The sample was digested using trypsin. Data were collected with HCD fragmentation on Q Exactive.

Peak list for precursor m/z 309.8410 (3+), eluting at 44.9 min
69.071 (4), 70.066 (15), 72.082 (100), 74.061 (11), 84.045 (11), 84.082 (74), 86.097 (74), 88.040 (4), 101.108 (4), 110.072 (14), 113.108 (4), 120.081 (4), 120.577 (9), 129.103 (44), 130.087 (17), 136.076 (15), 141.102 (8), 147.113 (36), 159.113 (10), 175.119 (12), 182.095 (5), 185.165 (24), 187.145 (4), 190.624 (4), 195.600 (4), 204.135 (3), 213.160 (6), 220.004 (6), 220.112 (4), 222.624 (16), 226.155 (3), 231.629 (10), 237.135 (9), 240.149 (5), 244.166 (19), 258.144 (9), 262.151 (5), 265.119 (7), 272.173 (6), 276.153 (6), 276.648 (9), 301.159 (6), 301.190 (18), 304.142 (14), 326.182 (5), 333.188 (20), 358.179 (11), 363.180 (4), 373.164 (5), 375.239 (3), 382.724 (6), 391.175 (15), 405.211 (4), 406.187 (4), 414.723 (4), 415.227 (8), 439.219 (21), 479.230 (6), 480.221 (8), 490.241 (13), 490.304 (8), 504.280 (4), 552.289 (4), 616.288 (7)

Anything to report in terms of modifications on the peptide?
Yes, this peptide carries oxidation on M5.

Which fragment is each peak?
m/z 147.113: y1
m/z 74.061: y1++
m/z 479.230: y4
m/z 616.288: y5
m/z 358.179: y6++
m/z 414.723: y7++
m/z 213.160: b2
m/z 129.103: y1-H2O
m/z 130.087: y1-NH3
m/z 258.144: y2-NH3
m/z 552.289: y5-CH4SO
m/z 326.182: y6-CH4SO++
m/z 382.724: y7-CH4SO++
m/z 185.165: a2
m/z 72.082: immonium V
m/z 84.045: immonium Q-NH3
m/z 84.082: immonium K-NH3
m/z 86.097: immonium L/I
m/z 101.108: immonium K
m/z 110.072: immonium H

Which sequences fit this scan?
- VLVHM[+15.9949]GQK: 99%

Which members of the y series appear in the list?
y1, y4, y5, y6 and y7.

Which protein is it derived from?
Ribosome assembly protein SQT1 (SQT1, P35184), residues 133 to 140.